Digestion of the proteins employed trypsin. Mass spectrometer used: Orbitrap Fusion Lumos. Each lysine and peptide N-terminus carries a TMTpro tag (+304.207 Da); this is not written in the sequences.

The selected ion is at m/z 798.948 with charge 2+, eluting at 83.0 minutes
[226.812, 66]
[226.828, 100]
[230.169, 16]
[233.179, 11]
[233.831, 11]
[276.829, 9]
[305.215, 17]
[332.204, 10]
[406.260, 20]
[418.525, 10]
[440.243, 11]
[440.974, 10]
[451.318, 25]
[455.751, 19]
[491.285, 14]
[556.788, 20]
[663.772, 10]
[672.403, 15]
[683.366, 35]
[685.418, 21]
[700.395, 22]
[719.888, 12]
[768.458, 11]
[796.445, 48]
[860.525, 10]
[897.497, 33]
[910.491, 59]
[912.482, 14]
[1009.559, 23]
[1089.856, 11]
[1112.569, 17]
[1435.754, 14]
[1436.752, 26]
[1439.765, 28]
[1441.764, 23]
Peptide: TFFPDFSK
Estimated probability: 90%
Modifications: only the fixed ones | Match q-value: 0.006 | Precursor neutral mass: 1595.881 Da | Stretches of unproven order: P4-D5, F6-S7
Assignments: y1 +K 451.318, y3 +FS 685.418, y5 +PD 897.497, b1 +T 406.260, b3 +FF 700.395, b5 +PD 912.482, y5-H2O^2 440.243, a3 672.403, tag ion 305.215